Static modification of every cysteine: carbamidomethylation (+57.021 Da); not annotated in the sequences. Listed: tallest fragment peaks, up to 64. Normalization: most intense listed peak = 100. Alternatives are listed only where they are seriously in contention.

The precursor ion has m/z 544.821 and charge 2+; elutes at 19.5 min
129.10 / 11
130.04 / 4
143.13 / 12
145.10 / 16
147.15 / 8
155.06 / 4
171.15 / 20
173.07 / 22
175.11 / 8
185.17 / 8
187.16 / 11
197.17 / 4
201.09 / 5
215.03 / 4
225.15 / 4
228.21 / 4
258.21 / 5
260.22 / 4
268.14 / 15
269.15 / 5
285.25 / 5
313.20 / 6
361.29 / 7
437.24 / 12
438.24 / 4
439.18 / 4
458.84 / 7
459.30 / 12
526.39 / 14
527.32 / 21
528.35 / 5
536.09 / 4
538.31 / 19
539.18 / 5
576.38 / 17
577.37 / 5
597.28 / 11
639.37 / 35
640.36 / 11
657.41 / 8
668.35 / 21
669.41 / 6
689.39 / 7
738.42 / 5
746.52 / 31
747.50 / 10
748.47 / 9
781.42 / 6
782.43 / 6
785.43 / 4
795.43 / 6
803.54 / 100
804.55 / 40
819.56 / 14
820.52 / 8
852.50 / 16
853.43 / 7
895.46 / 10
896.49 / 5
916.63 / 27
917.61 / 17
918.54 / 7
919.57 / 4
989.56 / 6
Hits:
  ATLGGLSQTIK (high)
Modified residues: none; Calculated monoisotopic mass: 1087.6237 Da; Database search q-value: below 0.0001; Source protein: Galactose-1-phosphate uridylyltransferase (Nmar_0538, A9A221); Position in protein: 257-267; Order taken from the database: A1-T2, S7-Q8
Fragment annotation: 129.10 y1-H2O, 145.10 a2, 147.15 y1, 155.06 b2-H2O, 173.07 b2, 258.21 a3, 260.22 y2, 268.14 b3-H2O, 361.29 y3, 458.84 y9^2, 576.38 y5, 577.37 y5 13C, 689.39 y6, 746.52 y7, 747.50 y7 13C, 785.43 y8-H2O, 803.54 y8, 804.55 y8 13C, 916.63 y9, 917.61 y9 13C

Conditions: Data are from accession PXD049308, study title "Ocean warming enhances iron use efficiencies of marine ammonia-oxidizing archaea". Sample: Nitrosopumilus maritimus SCM1. The sample: strain: SCM1; material: whole cells; medium: trace metal clean medium with 1 mM ammonia. Digest: trypsin. Recorded on Orbitrap Fusion. MS2 resolution: low (0.5 m/z tolerance).